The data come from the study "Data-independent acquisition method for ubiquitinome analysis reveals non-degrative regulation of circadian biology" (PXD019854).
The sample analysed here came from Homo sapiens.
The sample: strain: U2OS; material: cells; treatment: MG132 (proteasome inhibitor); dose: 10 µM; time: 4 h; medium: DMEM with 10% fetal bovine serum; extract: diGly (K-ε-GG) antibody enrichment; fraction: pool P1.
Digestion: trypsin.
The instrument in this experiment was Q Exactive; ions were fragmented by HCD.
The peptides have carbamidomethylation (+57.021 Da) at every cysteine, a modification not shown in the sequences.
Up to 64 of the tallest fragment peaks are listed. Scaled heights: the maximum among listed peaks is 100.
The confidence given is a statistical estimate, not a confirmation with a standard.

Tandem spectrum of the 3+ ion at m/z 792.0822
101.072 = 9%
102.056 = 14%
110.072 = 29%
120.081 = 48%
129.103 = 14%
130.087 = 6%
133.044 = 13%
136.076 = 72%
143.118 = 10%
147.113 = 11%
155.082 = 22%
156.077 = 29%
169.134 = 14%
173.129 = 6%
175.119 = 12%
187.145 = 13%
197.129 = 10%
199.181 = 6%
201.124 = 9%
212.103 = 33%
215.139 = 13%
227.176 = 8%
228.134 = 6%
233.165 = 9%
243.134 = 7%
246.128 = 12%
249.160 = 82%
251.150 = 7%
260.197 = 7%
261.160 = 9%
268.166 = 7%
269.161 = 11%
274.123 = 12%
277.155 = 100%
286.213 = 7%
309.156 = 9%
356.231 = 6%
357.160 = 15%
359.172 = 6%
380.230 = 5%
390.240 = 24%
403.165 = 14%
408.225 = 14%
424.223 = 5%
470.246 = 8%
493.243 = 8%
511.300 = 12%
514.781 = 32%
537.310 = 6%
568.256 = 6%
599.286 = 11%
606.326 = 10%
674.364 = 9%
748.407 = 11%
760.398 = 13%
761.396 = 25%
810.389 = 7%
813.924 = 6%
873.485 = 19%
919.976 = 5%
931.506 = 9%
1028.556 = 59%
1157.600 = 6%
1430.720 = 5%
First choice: YLIFPNPVCLEPGISYK(gg)LH
How sure: 99%
Chemical formula: C112H168N26O29S; Mass error: +2.4 ppm; Bond coverage: 13 of 18; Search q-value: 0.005; Protein: Laminin subunit beta-2 (LAMB2, P55268); Protein's organism: Homo sapiens; Observed mass: 2373.225 Da; Specificity: one end was not made by the enzyme; Stretches of unproven order: Y1-L2, P5-N6, P7-V8, C9-L10, G13-I14
Assignments: 156.077 y1+ | 269.161 y2+ | 511.300 y3+ | 674.364 y4+ | 761.396 y5+ | 931.506 y7+ | 1028.556 y8+ | 514.781 y8++ | 1157.600 y9+ | 1430.720 y11+ | 813.924 y13++ | 277.155 b2+ | 390.240 b3+ | 537.310 b4+ | 748.407 b6+ | 251.150 y2-H2O+ | 249.160 a2+ | 155.082 int PG | 169.134 int PV-CO | 173.129 int IS-CO | 197.129 int PV | 199.181 int LI-CO | 201.124 int IS | 212.103 int PN | 215.139 int LE-CO | 227.176 int LI | 233.165 int IF-CO | 243.134 int LE | 246.128 int CL-CO | 261.160 int IF | 268.166 int PGI | 274.123 int CL | 309.156 int PNP | 356.231 int K(gg)L | 357.160 int PVC | 359.172 int FPN | 403.165 int CLE | 408.225 int PNPV | 470.246 int PVCL | 493.243 int SYK(gg) | 568.256 int PNPVC | 599.286 int PVCLE | 606.326 int ISYK(gg) | 760.398 int PGISYK(gg) | 102.056 immonium E | 110.072 immonium H | 120.081 immonium F | 133.044 immonium C(cam) | 136.076 immonium Y